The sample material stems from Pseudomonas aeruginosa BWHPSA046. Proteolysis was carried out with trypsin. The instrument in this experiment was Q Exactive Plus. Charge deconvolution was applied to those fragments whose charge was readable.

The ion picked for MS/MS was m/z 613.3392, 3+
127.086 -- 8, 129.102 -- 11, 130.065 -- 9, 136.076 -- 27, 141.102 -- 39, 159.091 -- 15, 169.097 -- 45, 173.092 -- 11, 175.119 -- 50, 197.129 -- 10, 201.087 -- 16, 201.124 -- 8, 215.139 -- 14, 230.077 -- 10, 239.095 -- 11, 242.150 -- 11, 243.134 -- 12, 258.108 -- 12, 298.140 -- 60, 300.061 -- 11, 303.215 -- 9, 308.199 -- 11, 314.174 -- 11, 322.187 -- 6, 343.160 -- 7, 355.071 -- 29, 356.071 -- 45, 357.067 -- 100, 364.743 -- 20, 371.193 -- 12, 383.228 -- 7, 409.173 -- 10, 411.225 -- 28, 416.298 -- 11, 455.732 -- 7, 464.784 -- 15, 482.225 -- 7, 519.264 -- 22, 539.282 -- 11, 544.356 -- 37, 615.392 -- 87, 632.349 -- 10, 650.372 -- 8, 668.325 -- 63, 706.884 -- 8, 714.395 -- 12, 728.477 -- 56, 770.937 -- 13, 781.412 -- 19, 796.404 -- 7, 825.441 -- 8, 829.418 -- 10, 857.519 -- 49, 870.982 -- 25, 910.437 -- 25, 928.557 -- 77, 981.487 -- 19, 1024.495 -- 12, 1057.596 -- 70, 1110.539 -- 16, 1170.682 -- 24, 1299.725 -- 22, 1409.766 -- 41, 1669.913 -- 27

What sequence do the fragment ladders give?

Precursor: m/z 613.3392; charge: 3+; neutral mass: 1836.996 Da.

y ladder, read from the C-terminal end, beginning with water plus a proton (19.018):
y1 175.119: +156.101 = R
y2 303.215: +128.096 = K
y3 416.298: +113.083 = L/I
y4 544.356: +128.058 = Q
y5 615.392: +71.036 = A
y6 728.477: +113.085 = L/I
y7 857.519: +129.042 = E
y8 928.557: +71.038 = A
y9 1057.596: +129.039 = E
y10 1170.682: +113.086 = L/I
y11 1299.725: +129.043 = E
y 1669.913: +370.188 = a stretch of undetermined residues
Going from the last y ion to the whole peptide (MH+): 168.09 = maybe A + P; order not shown

From the N-terminus, the b series, with one proton (1.007) as its origin:
b2 169.097: +168.090 = maybe A + P; order not shown
b3 298.140: +129.043 = E
b4 411.225: +113.085 = L/I
b5 539.282: +128.057 = Q
b6 668.325: +129.043 = E
b7 781.412: +113.087 = L/I
b9 981.487: +200.075 = maybe A + E; order not shown
b10 1110.539: +129.052 = E

Combined: <168.090>ELQELEAELAQLKR. These steps give only the mass of each gap. Mass does not tell L from I, so L stands for either.

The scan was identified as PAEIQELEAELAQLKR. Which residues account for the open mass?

Gap 168.090 -> PA (168.090)
Total: 1836.995 Da calculated, 1836.996 Da from the precursor.

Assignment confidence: 0.99
Fragment assignments: {"141.102": "a2", "169.097": "b2", "173.092": "internal AE-CO", "175.119": "y1", "201.087": "internal AE", "215.139": "internal EI-CO", "242.150": "internal IQ", "243.134": "internal EI", "258.108": "internal QE", "298.140": "b3", "303.215": "y2", "308.199": "y5++", "314.174": "internal AEI", "364.743": "y6++", "371.193": "internal EIQ", "383.228": "a4", "411.225": "b4", "416.298": "y3", "464.784": "y8++", "539.282": "b5", "544.356": "y4", "615.392": "y5", "650.372": "y11++", "668.325": "b6", "714.395": "y12++", "728.477": "y6", "770.937": "y13++", "781.412": "b7", "857.519": "y7", "870.982": "y15++", "928.557": "y8", "981.487": "b9", "1057.596": "y9", "1110.539": "b10", "1170.682": "y10", "1299.725": "y11", "1409.766": "y12-H2O", "1669.913": "y14"}